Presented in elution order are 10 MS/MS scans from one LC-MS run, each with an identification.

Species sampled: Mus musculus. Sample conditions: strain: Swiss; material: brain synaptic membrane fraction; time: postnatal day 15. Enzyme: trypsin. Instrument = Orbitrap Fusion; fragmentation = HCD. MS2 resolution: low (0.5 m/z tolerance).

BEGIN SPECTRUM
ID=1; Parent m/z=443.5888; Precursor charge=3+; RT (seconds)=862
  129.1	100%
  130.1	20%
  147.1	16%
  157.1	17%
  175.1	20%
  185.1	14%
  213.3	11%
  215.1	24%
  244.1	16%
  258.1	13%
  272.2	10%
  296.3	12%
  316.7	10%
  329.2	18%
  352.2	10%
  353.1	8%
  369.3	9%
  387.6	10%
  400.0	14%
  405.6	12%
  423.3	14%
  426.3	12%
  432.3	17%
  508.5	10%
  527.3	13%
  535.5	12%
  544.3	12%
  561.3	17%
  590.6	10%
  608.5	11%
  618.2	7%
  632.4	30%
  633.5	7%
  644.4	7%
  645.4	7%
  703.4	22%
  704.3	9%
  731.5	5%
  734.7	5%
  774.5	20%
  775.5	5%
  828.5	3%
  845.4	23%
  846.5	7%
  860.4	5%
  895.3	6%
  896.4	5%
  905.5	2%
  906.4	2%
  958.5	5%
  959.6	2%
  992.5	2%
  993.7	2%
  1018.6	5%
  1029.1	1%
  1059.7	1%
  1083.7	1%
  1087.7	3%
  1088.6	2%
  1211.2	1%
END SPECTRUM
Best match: LKELAAAAEKER, confident
Fragment annotation: 157.1: y1-H2O+, 175.1: y1+, 316.7: y5++, 352.2: y6++, 387.6: y7++, 423.3: y8++, 432.3: y3+, 535.5: y10-H2O++, 544.3: y10++ or y4-NH3+, 561.3: y4+, 608.5: y11++, 632.4: y5+, 633.5: y5+ iso1, 703.4: y6+, 704.3: y6+ iso1, 774.5: y7+, 775.5: y7+ iso1, 828.5: y8-NH3+, 845.4: y8+, 846.5: y8+ iso1, 958.5: y9+, 959.6: y9+ iso1, 1087.7: y10+, 1088.6: y10+ iso1

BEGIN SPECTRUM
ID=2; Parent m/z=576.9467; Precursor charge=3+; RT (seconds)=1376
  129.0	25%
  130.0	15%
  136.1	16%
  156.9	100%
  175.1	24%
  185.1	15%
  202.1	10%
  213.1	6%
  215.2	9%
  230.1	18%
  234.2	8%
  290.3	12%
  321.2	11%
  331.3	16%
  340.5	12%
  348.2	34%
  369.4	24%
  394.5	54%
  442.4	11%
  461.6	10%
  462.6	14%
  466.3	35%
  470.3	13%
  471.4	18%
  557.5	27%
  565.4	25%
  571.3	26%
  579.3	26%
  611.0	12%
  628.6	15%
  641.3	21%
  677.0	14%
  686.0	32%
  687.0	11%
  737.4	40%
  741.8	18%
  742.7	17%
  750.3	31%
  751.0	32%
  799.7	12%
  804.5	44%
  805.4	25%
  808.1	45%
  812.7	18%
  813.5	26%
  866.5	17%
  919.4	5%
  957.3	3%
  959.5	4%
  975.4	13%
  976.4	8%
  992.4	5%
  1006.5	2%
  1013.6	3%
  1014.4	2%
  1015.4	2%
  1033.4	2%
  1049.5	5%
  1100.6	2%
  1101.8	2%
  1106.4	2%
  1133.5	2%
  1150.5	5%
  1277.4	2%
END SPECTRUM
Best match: NDENRSFEGTLYKR, confident
Fragment annotation: 136.1: imm Y, 175.1: y1+, 202.1: a2+, 213.1: b2-NH3+, 230.1: b2+, 290.3: y4++, 369.4: y6++, 466.3: y3+, 571.3: precursor-H2O+++, 579.3: y4+, 677.0: y11-H2O++, 686.0: y11++, 737.4: y6+, 750.3: y12++, 808.1: y13++, 866.5: y7+, 975.4: b8-NH3+, 976.4: b8-NH3+ iso1, 992.4: b8+, 1013.6: y8+, 1014.4: y8+ iso1, 1049.5: b9+, 1100.6: y9+, 1133.5: b10-NH3+, 1150.5: b10+

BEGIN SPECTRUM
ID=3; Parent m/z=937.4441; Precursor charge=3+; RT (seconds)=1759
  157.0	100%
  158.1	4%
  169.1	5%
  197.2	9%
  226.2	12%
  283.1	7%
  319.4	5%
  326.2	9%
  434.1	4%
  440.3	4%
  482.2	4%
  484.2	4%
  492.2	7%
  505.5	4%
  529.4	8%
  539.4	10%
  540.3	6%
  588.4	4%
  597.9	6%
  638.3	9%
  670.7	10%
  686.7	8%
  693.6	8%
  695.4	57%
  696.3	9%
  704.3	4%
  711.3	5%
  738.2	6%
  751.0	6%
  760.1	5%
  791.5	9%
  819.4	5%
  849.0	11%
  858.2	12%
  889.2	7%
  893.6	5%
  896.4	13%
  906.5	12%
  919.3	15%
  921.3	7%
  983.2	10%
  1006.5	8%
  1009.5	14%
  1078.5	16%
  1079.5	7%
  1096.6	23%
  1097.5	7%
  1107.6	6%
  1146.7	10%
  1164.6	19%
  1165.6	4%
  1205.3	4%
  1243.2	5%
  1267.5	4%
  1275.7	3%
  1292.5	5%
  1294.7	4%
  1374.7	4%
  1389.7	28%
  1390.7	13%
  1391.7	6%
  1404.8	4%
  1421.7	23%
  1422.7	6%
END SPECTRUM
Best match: TSNHVGNGEISPVEPQGTSGATQQDTAK, confident
Fragment annotation: 319.4: y3+, 434.1: y4+, 440.3: b4+, 505.5: b10++, 539.4: b5+, 695.4: y14++, 711.3: b14++, 791.5: y7+, 849.0: y17-H2O++, 858.2: y17++, 896.4: b9+, 919.3: y9+, 1006.5: y10+, 1009.5: b10+, 1078.5: b11-H2O+, 1096.6: b11+, 1097.5: b11+ iso1, 1107.6: y11+, 1146.7: y12-H2O+, 1164.6: y12+, 1389.7: y14+, 1390.7: y14+ iso1, 1421.7: b14+, 1422.7: b14+ iso1

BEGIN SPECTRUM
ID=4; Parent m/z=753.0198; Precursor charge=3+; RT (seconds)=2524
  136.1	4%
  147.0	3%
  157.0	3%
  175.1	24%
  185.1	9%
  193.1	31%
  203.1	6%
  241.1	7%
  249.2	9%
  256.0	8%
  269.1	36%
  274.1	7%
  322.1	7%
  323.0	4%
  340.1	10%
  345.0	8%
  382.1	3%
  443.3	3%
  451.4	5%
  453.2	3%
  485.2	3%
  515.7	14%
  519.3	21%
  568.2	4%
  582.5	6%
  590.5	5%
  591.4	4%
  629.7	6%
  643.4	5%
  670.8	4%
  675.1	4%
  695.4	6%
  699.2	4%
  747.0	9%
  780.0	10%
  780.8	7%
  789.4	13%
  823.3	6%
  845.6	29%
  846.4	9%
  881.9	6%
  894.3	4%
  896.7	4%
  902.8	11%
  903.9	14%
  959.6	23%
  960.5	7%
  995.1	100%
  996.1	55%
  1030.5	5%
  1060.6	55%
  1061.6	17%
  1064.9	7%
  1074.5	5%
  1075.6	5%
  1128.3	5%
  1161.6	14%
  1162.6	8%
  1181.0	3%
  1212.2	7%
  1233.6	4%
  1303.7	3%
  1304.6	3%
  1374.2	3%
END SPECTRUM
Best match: HMALDMGNEIDTQNRQIDR, confident
Fragment annotation: 157.0: y1-H2O+, 175.1: y1+, 241.1: a2+, 269.1: b2+, 322.1: b3-H2O+, 340.1: b3+, 453.2: b4+, 515.7: y8++, 568.2: b5+, 699.2: b6+, 747.0: precursor-H2O+++, 780.0: y13++, 845.6: y14++, 902.8: y15++, 959.6: y16++, 995.1: y17++, 1030.5: y8+, 1060.6: y18++

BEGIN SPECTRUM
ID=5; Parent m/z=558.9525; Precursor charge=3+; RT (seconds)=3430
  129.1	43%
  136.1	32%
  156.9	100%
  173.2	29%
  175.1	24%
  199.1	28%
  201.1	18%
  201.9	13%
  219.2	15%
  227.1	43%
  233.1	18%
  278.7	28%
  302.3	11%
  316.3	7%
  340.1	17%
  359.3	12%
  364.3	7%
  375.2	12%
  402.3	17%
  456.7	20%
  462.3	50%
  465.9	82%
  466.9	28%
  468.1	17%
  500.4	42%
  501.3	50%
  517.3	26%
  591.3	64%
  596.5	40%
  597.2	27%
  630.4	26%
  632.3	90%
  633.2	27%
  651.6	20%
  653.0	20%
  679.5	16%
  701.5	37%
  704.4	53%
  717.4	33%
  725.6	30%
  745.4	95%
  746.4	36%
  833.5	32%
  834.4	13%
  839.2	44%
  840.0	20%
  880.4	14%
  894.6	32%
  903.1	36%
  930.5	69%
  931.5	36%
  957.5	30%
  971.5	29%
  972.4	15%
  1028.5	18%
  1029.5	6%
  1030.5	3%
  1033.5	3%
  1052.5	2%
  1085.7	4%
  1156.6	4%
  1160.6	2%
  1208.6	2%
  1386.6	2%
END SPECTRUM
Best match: TRQDMLPEIESLSR, confident
Fragment annotation: 175.1: y1+, 364.3: b6-H2O++, 375.2: y3+, 456.7: y8-H2O++, 462.3: y4+, 465.9: y8++, 501.3: b4+, 591.3: y5+, 632.3: b5+, 633.2: b5+ iso1, 704.4: y6+, 717.4: a6+, 745.4: b6+, 746.4: b6+ iso1, 833.5: y7+, 834.4: y7+ iso1, 930.5: y8+, 931.5: y8+ iso1, 971.5: b8+, 972.4: b8+ iso1, 1156.6: y10-H2O+

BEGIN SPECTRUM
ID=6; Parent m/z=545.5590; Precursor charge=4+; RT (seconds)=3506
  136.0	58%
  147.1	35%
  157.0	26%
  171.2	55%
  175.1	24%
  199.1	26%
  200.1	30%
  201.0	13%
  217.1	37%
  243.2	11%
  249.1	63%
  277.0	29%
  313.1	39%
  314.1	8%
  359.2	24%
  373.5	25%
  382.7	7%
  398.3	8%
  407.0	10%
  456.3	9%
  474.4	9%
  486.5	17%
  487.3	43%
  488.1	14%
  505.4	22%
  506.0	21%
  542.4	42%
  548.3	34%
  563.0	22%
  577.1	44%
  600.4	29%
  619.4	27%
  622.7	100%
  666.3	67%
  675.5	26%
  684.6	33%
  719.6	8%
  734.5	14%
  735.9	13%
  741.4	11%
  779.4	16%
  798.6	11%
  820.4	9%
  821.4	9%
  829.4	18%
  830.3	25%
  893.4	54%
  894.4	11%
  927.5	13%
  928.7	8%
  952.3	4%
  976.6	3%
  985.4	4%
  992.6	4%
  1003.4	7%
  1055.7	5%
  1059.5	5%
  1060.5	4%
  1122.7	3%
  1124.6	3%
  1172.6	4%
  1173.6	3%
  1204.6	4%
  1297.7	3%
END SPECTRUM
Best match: YIMISKDTTAKEVVIQAIR, confident
Fragment annotation: 136.0: imm Y, 157.0: y1-H2O+, 175.1: y1+, 249.1: a2+, 277.0: b2+, 359.2: y3+, 487.3: y4+, 488.1: y4+ iso1, 563.0: b10++, 600.4: y5+, 798.6: y7+, 830.3: y15++, 927.5: y8+, 928.7: y8+ iso1, 952.3: y17++, 1055.7: y9+, 1124.6: b10+

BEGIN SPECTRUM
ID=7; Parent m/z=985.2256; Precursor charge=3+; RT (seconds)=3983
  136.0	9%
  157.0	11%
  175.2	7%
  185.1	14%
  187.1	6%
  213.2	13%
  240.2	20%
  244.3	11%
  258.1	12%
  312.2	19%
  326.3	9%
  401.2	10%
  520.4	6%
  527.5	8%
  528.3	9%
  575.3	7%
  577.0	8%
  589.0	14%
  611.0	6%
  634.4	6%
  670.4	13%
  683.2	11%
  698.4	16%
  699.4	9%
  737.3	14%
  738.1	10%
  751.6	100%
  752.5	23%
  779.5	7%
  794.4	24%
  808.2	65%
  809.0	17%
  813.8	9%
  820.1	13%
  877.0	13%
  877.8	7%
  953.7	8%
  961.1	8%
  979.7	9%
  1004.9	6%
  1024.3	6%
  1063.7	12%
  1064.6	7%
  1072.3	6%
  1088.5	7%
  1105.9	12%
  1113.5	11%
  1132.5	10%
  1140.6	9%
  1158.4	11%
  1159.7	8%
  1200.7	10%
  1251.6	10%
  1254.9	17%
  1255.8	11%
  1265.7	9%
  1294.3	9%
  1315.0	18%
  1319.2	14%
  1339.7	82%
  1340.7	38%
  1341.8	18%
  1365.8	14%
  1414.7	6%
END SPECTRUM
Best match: VILPPRPGPQPLVHIPEEGVQAGAGLSPK, fairly confident
Fragment annotation: 185.1: a2+, 213.2: b2+, 244.3: y2+, 326.3: b3+, 520.4: b5+, 528.3: b10++, 577.0: b11++, 670.4: y14++, 683.2: b13++, 751.6: b14++, 808.2: b15++, 877.0: y26+++, 1063.7: b20++, 1113.5: y12+, 1265.7: b12+, 1315.0: y26++, 1339.7: y14+, 1340.7: y14+ iso1

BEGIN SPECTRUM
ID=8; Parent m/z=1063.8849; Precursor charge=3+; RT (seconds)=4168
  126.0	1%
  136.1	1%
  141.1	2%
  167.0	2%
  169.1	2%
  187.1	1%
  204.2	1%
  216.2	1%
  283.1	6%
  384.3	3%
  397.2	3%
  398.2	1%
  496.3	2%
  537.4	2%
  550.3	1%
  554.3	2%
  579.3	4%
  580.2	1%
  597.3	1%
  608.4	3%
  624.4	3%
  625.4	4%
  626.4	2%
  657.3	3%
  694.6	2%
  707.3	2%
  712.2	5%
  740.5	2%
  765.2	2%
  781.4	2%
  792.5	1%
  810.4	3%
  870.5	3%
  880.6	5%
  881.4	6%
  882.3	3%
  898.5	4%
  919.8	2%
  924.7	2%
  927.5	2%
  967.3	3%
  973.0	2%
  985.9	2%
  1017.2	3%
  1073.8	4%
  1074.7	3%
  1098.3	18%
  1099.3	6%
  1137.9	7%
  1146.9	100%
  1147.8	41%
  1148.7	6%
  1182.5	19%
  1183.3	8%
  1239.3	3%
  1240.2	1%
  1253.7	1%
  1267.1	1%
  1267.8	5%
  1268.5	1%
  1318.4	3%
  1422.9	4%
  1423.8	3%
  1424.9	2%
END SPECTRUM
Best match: DASPANTGLAPPPTADQYPSVVLSTDKVHIK, fairly confident
Fragment annotation: 169.1: b2-H2O+, 397.2: y3+, 398.2: y3+ iso1, 624.4: y5+, 657.3: b7+, 712.2: y13++, 810.4: b9-NH3+, 870.5: a10+, 880.6: b10-H2O+, 881.4: b10-NH3+, 882.3: b10-NH3+ iso1, 898.5: b10+, 1017.2: b21-H2O++, 1098.3: y20++, 1146.9: y21++, 1182.5: y22++, 1422.9: y13+, 1423.8: y13+ iso1

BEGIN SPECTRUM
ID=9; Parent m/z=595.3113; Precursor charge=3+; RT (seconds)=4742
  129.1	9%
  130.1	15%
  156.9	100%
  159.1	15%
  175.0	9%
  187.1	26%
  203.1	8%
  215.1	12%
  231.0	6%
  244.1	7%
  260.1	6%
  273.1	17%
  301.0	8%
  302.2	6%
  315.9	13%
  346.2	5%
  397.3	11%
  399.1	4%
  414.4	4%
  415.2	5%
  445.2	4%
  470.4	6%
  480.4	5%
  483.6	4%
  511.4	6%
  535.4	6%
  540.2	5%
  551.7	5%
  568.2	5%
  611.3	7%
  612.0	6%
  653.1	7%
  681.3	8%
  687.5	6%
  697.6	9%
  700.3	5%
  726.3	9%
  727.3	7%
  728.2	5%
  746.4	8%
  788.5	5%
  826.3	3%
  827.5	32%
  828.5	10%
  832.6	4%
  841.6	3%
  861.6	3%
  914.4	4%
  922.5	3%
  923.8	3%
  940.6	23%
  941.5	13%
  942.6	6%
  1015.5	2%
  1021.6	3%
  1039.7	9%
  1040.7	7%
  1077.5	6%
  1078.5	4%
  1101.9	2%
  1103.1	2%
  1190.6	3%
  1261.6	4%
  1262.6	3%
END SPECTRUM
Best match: NWETDVVLTDTLHLK, confident
Fragment annotation: 129.1: y1-H2O+, 130.1: y1-NH3+, 159.1: imm W, 260.1: y2+, 273.1: a2+, 301.0: b2+, 397.3: y3+, 611.3: y5+, 726.3: y6+, 827.5: y7+, 828.5: y7+ iso1, 940.6: y8+, 941.5: y8+ iso1, 1039.7: y9+, 1040.7: y9+ iso1

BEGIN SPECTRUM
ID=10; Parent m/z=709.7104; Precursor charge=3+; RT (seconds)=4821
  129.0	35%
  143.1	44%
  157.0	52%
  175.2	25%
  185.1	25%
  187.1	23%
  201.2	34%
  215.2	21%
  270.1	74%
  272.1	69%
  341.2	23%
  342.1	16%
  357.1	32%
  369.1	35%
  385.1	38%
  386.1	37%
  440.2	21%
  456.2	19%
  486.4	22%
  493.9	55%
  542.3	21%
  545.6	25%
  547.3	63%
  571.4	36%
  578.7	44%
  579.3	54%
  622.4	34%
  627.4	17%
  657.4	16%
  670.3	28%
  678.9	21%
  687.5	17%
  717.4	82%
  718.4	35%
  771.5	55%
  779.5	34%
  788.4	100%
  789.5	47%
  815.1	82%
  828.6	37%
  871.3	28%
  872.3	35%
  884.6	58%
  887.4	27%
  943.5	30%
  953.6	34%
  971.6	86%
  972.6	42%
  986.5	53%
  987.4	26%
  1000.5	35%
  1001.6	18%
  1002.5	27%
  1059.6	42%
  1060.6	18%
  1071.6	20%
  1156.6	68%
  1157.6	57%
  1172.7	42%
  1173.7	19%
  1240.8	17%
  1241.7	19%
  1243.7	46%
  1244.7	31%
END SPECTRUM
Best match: SVRLDVTLSPGDVAGIGWER, confident
Fragment annotation: 175.2: y1+, 187.1: b2+, 456.2: b4+, 486.4: b9++, 547.3: y4+, 571.4: b5+, 578.7: y11++, 622.4: y12++, 670.3: b6+ or b13++, 678.9: y13++, 717.4: y6+, 718.4: y6+ iso1, 771.5: b7+, 788.4: y7+, 789.5: y7+ iso1, 884.6: b8+, 887.4: y8+, 943.5: a9+, 953.6: b9-H2O+, 971.6: b9+, 972.6: b9+ iso1, 1002.5: y9+, 1059.6: y10+, 1060.6: y10+ iso1, 1156.6: y11+, 1157.6: y11+ iso1, 1240.8: b12+, 1243.7: y12+, 1244.7: y12+ iso1